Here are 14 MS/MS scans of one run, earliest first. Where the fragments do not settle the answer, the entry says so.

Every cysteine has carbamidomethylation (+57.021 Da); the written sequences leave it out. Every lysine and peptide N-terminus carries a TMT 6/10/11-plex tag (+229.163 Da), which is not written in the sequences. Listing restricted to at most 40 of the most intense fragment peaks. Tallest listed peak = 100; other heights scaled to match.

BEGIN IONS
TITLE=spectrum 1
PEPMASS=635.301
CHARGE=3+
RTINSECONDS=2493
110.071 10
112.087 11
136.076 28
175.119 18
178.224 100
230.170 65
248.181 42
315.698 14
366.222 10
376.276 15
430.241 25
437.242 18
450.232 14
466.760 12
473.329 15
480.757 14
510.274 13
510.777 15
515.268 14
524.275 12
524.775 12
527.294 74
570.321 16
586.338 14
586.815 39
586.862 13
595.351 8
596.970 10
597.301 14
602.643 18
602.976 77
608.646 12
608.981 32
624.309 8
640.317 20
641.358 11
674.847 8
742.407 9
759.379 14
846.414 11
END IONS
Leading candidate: RSNATNSSYS[Phospho]PPTGR
Assignment confidence: good, 85%
Calculated monoisotopic mass: 1902.8788 Da
Intensity explained: 44%
Backbone bonds with an ion: 6 of 14
Species: Mus musculus
Residues whose order the peaks leave open: R1-N6, Y9-S10, P12-G14
Assigned peaks: imm R-17 (112.09), imm Y (136.08), y1 (175.12), intact tag (230.17), y4 (430.24), b6(2+) (437.24), b7(2+) (480.76), b8-18(2+) (515.27), b8(2+) (524.28), b8(2+)+i (524.78), y5 (527.29), b3-17 (570.32), parent-98(3+) (602.64), b10-98(2+) (640.32), b4-17 (641.36), b5-17 (742.41), y7-98 (759.38), y8-98 (846.41)

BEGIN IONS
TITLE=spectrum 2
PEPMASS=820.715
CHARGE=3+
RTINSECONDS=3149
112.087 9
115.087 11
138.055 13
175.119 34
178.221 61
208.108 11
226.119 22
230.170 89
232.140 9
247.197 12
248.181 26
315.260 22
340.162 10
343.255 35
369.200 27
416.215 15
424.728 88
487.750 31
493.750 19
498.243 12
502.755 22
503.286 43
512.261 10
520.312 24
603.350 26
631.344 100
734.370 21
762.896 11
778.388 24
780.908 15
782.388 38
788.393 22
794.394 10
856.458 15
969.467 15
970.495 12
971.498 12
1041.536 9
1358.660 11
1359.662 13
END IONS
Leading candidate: LCQPQNATTDSS[Phospho]PPREHGR
Assignment confidence: good, 85%
Close rivals: LCQPQNATTDS[Phospho]SPPREHGR (speculative, 10%)
Too few site-determining ions to place the modification firmly.
Calculated monoisotopic mass: 2459.1216 Da
Intensity explained: 65%
Backbone bonds with an ion: 12 of 18
Species: Mus musculus
Residues whose order the peaks leave open: P4-Q5, T8-D10, S11-S12, P13-R15
Assigned peaks under the best match: imm R-17 (112.09), y1 (175.12), internal QP (226.12), intact tag (230.17), y2 (232.14), a1 (315.26), internal PQN (340.16), b1 (343.26), y3 (369.20), y7-17(2+) (416.22), y7(2+) (424.73), y4 (498.24), y9-98(2+) (502.76), b2 (503.29), a3 (603.35), b3 (631.34), y6-17 (734.37), b5 (856.46), b6 (970.50), b6+i (971.50), b7 (1041.54), b10 (1358.66), b10+i (1359.66)

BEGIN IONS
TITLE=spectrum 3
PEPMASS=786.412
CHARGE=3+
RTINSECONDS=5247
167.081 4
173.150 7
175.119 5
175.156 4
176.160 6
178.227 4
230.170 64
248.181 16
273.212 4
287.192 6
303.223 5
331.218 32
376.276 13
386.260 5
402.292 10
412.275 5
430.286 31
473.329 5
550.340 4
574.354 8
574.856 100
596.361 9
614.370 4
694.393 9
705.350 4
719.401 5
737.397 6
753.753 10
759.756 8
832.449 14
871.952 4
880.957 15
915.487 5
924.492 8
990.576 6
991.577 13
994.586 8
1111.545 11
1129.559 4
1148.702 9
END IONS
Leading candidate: TVPS[Phospho]PESSDPKGSSSK
Assignment confidence: good, 95%
Calculated monoisotopic mass: 2356.2132 Da
Intensity explained: 68%
Backbone bonds with an ion: 8 of 15
Species: Mus musculus
Residues whose order the peaks leave open: P3-S4, P5-E6, S7-D9, P10-K11, G12-S13
Assigned peaks: intact tag (230.17), a1 (303.22), b1 (331.22), y1 (376.28), a2 (402.29), b2-18 (412.28), b2 (430.29), y3 (550.34), y7(2+) (574.86), b4-98 (596.36), y5 (694.39), y10(2+) (719.40), parent-98(3+) (753.75), y12(2+) (832.45), y14-98(2+) (915.49), b9-98 (1111.55), y7 (1148.70)

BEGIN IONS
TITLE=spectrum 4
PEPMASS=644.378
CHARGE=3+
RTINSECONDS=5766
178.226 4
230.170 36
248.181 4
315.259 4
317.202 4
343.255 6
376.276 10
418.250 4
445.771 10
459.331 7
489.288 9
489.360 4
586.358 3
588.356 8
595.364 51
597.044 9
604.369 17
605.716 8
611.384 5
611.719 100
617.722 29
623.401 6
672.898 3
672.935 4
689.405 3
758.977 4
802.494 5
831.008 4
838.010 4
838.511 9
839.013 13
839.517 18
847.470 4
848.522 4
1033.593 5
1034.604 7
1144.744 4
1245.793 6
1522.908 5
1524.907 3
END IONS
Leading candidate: STAVTTGS[Phospho]AKIK
Assignment confidence: good, 90%
Close rivals: STAVTT[Phospho]GSAKIK (speculative, 10%)
Too few site-determining ions to place the modification firmly.
Calculated monoisotopic mass: 1930.1109 Da
Intensity explained: 49%
Backbone bonds with an ion: 9 of 11
Species: Mus musculus
Residues whose order the peaks leave open: T6-G7, A9-K10
Assigned peaks under the best match: intact tag (230.17), b1 (317.20), y1 (376.28), b2 (418.25), y4(2+) (459.33), b3 (489.29), y2 (489.36), b4 (588.36), parent-98(3+) (611.72), y8-98(2+) (623.40), b10-98(2+) (672.90), y9-98(2+) (672.94), b5 (689.41), y11-98(2+) (758.98), b7 (847.47), y7-98 (1144.74), y8-98 (1245.79)

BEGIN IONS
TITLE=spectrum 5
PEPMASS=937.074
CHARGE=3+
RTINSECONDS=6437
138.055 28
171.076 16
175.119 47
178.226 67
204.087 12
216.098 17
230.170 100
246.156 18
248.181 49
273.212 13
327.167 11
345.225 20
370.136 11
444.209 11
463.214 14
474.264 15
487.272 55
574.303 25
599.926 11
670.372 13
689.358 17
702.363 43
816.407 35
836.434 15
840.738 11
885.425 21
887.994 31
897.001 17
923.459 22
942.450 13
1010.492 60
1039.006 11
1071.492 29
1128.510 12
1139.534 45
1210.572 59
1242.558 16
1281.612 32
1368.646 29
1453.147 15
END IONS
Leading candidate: AADSQNS[Phospho]GEGNTSAAESSFSQEVAR
Assignment confidence: firm, 99%
Calculated monoisotopic mass: 2808.2038 Da
Intensity explained: 71%
Backbone bonds with an ion: 16 of 24
Species: Mus musculus
Residues whose order the peaks leave open: A1-D3, S7-T12, S20-Q21
Assigned peaks: y1 (175.12), internal SQ (216.10), intact tag (230.17), y2 (246.16), a1 (273.21), y3 (345.23), internal SQEV (444.21), y4 (474.26), b3 (487.27), b4 (574.30), y6 (689.36), b5 (702.36), b6 (816.41), y7 (836.43), b7-98 (885.43), y8 (923.46), b8-98 (942.45), y9 (1010.49), b9-98 (1071.49), b10-98 (1128.51), y10 (1139.53), y11 (1210.57), b11-98 (1242.56), y12 (1281.61), y13 (1368.65)

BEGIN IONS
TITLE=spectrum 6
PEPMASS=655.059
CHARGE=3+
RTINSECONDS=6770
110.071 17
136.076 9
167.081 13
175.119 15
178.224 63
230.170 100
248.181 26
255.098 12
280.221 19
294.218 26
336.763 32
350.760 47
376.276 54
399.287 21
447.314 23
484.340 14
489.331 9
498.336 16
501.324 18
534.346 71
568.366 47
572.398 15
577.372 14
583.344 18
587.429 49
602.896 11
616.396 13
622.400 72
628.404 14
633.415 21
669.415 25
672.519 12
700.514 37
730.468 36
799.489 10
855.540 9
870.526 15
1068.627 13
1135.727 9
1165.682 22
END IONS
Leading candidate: KLPPTAS[Phospho]PVSAK
Assignment confidence: firm, 98%
Calculated monoisotopic mass: 1962.1523 Da
Intensity explained: 68%
Backbone bonds with an ion: 9 of 11
Species: Mus musculus
Residues whose order the peaks leave open: P4-T5, A6-S7
Assigned peaks: intact tag (230.17), b1(2+) (294.22), b2(2+) (350.76), y1 (376.28), b3(2+) (399.29), y2 (447.31), b5-18(2+) (489.33), b5(2+) (498.34), y3 (534.35), b7-98(2+) (568.37), y10-98(2+) (583.34), b1 (587.43), parent-98(3+) (622.40), y4 (633.42), a2 (672.52), b2 (700.51), y5 (730.47), y6-98 (799.49), y7-98 (870.53), y9-98 (1068.63), b7-98 (1135.73), y10-98 (1165.68)

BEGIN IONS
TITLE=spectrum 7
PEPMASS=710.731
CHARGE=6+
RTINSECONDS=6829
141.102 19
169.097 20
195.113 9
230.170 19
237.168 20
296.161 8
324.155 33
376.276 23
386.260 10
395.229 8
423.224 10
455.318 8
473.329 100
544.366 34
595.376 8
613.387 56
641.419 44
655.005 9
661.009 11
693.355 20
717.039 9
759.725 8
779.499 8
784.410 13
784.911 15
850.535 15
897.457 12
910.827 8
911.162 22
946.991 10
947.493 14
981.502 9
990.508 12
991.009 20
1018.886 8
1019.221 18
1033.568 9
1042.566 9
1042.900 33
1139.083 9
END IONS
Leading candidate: QEQHEEEKAPEVSPAQPKPGVAAPPEVAPAPK
Assignment confidence: good, 90%
Calculated monoisotopic mass: 4258.3409 Da
Intensity explained: 71%
Backbone bonds with an ion: 11 of 31
Species: Mus musculus
Residues whose order the peaks leave open: Q1-A9, P10-E11, P14-K18, P19-A22, P24-A28
Assigned peaks: internal AP-28 (141.10), internal AP (169.10), internal PP (195.11), intact tag (230.17), y2(2+) (237.17), internal PPE (324.16), y1 (376.28), internal PPEV (423.22), y2-18 (455.32), y2 (473.33), y3 (544.37), y4 (641.42), internal PKPGVA (779.50), b9(2+) (784.41), b9(2+)+i (784.91), b11(2+) (897.46), b18(3+) (910.83), b18(3+)+i (911.16), b12(2+) (946.99), b12(2+)+i (947.49), b13-18(2+) (981.50), b13(2+) (990.51), b13(2+)+i (991.01), b22(3+) (1018.89), b22(3+)+i (1019.22), b23(3+) (1042.57)

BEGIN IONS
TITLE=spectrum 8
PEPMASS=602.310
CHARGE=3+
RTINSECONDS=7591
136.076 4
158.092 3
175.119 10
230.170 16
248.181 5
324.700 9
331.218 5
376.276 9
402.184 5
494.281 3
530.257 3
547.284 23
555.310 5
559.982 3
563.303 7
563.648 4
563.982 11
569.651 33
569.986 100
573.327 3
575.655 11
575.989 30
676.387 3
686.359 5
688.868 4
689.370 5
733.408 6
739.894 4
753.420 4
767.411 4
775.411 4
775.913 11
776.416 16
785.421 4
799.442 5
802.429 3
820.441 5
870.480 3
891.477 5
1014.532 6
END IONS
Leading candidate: TYS[Phospho]LGSALRPSTSR
Assignment confidence: firm, 99%
Calculated monoisotopic mass: 1803.9083 Da
Intensity explained: 39%
Backbone bonds with an ion: 4 of 13
Species: Mus musculus
Residues whose order the peaks leave open: S3-R9, P10-S13
Assigned peaks: imm Y (136.08), y1-17 (158.09), y1 (175.12), intact tag (230.17), b1 (331.22), b2 (494.28), y5-17 (530.26), y5 (547.28), b3-98 (563.30), parent-98(3+) (569.65), b4-98 (676.39), y6-17 (686.36), y13-98(2+) (688.87), y13-98(2+)+i (689.37), b5-98 (733.41), y7-17 (799.44), b6-98 (820.44), y8-17 (870.48), b7-98 (891.48), y10-17 (1014.53)

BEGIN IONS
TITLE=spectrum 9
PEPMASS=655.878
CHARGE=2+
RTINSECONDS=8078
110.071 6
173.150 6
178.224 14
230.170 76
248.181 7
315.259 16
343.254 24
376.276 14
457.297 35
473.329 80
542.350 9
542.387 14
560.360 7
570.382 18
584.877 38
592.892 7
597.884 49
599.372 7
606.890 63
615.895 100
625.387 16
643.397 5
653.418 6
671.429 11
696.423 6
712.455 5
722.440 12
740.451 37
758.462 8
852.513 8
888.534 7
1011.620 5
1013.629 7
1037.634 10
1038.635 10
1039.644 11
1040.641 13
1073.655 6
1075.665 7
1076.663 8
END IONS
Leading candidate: LNLTS[Phospho]PK
Assignment confidence: good, 90%
Close rivals: LNLT[Phospho]SPK (speculative, 10%)
Too few site-determining ions to place the modification firmly.
Calculated monoisotopic mass: 1309.7412 Da
Intensity explained: 52%
Backbone bonds with an ion: 6 of 6
Species: Mus musculus
Residues whose order the peaks leave open: none
Assigned peaks under the best match: intact tag (230.17), a1 (315.26), b1 (343.25), y1 (376.28), b2 (457.30), y2 (473.33), y3-98 (542.35), a3 (542.39), b3 (570.38), parent-98(2+) (606.89), y4-98 (643.40), b4-18 (653.42), b4 (671.43), b5-98 (740.45)

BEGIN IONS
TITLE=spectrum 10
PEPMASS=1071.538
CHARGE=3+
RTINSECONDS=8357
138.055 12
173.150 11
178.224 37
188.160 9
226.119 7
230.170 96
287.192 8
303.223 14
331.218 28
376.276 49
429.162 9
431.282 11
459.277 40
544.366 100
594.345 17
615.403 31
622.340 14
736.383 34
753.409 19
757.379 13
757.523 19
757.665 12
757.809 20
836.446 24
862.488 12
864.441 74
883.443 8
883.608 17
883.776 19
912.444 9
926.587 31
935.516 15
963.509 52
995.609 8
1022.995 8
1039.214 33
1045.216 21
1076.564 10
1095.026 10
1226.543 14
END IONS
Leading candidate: TQYNQVPSEDFERAPQS[Phospho]PTLAPAK
Assignment confidence: firm, 99%
Calculated monoisotopic mass: 3211.5957 Da
Intensity explained: 71%
Backbone bonds with an ion: 11 of 23
Species: Mus musculus
Residues whose order the peaks leave open: P7-R13, A14-S17, P18-L20, P22-A23
Assigned peaks: internal PQ (226.12), intact tag (230.17), a1 (303.22), b1 (331.22), y1 (376.28), internal PSED (429.16), a2 (431.28), b2 (459.28), y3 (544.37), a3 (594.35), y4 (615.40), b3 (622.34), b4 (736.38), a5 (836.45), y14-98(2+) (862.49), b5 (864.44), b13(2+) (912.44), y7 (926.59), a6 (935.52), b6 (963.51), y8-98 (995.61), y8-17 (1076.56), b17-98(2+) (1095.03)

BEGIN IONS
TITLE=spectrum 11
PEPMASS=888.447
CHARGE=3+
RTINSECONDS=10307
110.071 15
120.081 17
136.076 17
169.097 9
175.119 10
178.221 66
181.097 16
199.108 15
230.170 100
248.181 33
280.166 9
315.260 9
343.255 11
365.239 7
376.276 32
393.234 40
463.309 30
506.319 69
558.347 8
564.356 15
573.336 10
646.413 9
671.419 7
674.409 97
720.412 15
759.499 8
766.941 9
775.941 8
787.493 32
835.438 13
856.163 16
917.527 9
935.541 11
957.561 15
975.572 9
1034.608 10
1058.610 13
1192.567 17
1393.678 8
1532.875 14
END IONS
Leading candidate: YLPAITSTPTVNENDSS[Phospho]TSK
Assignment confidence: tentative, 60%
Close rivals: YLPAITSTPTVNENDS[Phospho]STSK (tentative, 40%)
Too few site-determining ions to place the modification firmly.
Species: Mus musculus
Assigned peaks under the best match: imm Y (136.08), internal PA (169.10), internal TP-18 (181.10), internal TP (199.11), intact tag (230.17), a1 (365.24), y1 (376.28), b1 (393.23), y2 (463.31), b2 (506.32), y3 (564.36), a4 (646.41), b4 (674.41), y5-98 (720.41), a5 (759.50), b5 (787.49), y6-98 (835.44), b7-18 (957.56), b7 (975.57), b8-18 (1058.61), y9-98 (1192.57)

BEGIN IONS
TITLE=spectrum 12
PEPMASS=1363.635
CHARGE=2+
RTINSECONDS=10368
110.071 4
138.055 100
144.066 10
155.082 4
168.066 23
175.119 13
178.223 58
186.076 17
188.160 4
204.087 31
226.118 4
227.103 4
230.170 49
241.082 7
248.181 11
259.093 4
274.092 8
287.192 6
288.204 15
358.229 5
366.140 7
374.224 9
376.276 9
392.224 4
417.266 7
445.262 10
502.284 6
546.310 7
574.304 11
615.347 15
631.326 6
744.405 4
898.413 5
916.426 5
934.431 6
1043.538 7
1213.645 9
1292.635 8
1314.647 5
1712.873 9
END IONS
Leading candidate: GSAEGTS[Phospho]DLEQEGLGEIEPTEIR
Assignment confidence: fair, 65%
Close rivals: GSAEGT[Phospho]SDLEQEGLGEIEPTEIR (speculative, 35%)
Too few site-determining ions to place the modification firmly.
Species: Mus musculus
Assigned peaks under the best match: y1 (175.12), intact tag (230.17), b1 (287.19), y2 (288.20), b2 (374.22), a3 (417.27), b3 (445.26), a4 (546.31), b4 (574.30), y5 (615.35), b5 (631.33), b8-98 (916.43), y9 (1043.54), y11 (1213.65), parent-98(2+) (1314.65), y15 (1712.87)

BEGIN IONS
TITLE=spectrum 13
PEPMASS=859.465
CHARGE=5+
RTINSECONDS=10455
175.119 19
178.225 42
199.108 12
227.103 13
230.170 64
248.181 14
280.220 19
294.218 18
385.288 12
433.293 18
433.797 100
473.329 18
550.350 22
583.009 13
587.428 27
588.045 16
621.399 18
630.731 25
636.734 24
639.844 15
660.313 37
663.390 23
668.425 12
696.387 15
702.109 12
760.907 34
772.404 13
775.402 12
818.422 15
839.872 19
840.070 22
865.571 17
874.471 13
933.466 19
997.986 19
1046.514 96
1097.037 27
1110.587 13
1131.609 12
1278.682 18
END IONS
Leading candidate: KPLS[Phospho]PVKDNIQLTPETEDEIFNKPECVR
Assignment confidence: firm, 99%
Calculated monoisotopic mass: 4292.2939 Da
Intensity explained: 68%
Backbone bonds with an ion: 15 of 27
Species: Mus musculus
Residues whose order the peaks leave open: P2-S4, P5-N9, I10-Q11, T16-E17, N22-K23, P24-V27
Assigned peaks: y1 (175.12), internal TP (199.11), internal PE (227.10), intact tag (230.17), b1(2+) (294.22), b4-98(2+) (433.80), b9(3+) (583.01), b1 (587.43), y8(2+) (639.84), y5 (660.31), b11(3+) (663.39), y9(2+) (696.39), y10(2+) (760.91), y11(2+) (818.42), parent-98(5+) (839.87), parent-98(5+)+i (840.07), y13(2+) (933.47), y14(2+) (997.99), y15(2+) (1046.51), y16(2+) (1097.04), y24(3+) (1110.59), y7 (1131.61), y8 (1278.68)

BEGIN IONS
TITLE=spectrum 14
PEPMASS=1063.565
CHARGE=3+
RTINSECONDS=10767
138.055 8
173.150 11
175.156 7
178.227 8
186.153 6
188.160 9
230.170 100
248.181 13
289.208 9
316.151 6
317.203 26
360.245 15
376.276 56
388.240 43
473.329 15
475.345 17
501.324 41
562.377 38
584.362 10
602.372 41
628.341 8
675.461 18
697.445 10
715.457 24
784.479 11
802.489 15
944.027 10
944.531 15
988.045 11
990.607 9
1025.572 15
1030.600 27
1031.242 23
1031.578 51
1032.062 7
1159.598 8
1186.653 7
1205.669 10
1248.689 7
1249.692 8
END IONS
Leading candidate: SALTLSLDSS[Phospho]PKSDEESEVISVK
Assignment confidence: tentative, 45%
Close rivals: SALTLSLDSSPKS[Phospho]DEESEVISVK (tentative, 40%); SALTLSLDS[Phospho]SPKSDEESEVISVK (speculative, 15%)
Too few site-determining ions to place the modification firmly.
Species: Mus musculus
Assigned peaks under the best match: intact tag (230.17), a1 (289.21), internal SLD (316.15), b1 (317.20), a2 (360.25), y1 (376.28), b2 (388.24), a3 (473.33), y2 (475.35), b3 (501.32), y3 (562.38), b4-18 (584.36), b4 (602.37), y4 (675.46), b5-18 (697.45), b5 (715.46), b6-18 (784.48), b6 (802.49), y13-18(2+) (944.03), y13-18(2+)+i (944.53), y7 (990.61), b8 (1030.60), b10-98 (1186.65), y9 (1248.69), y9+i (1249.69)

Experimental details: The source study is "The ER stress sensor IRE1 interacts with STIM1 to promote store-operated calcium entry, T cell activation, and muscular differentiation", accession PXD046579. The specimen is from Mus musculus. Phosphoproteomic comparison of IRE1 knockout mouse embryonic fibroblasts with knockout cells re-expressing HA-tagged IRE1, grown in 25 mM glucose medium. Biological replicates of both genotypes were TMT-labelled, pooled and analysed in a single multiplexed run after phosphopeptide enrichment. Lysis, trypsin digestion, TMT labelling, pooling, Fe-NTA phosphopeptide enrichment; nanoLC C18 180 min gradient on Orbitrap Fusion Lumos, DDA with HCD MS2 in Orbitrap. Sample conditions: strain: mouse embryonic fibroblasts; material: cells; medium: 25 mM glucose medium; extract: Fe-NTA phosphopeptide enrichment; mixed genotypes: IRE1 knockout and IRE1 knockout with IRE1-HA re-expression. The protein sample was treated with trypsin for digestion. Instrument: Orbitrap Fusion Lumos, HCD.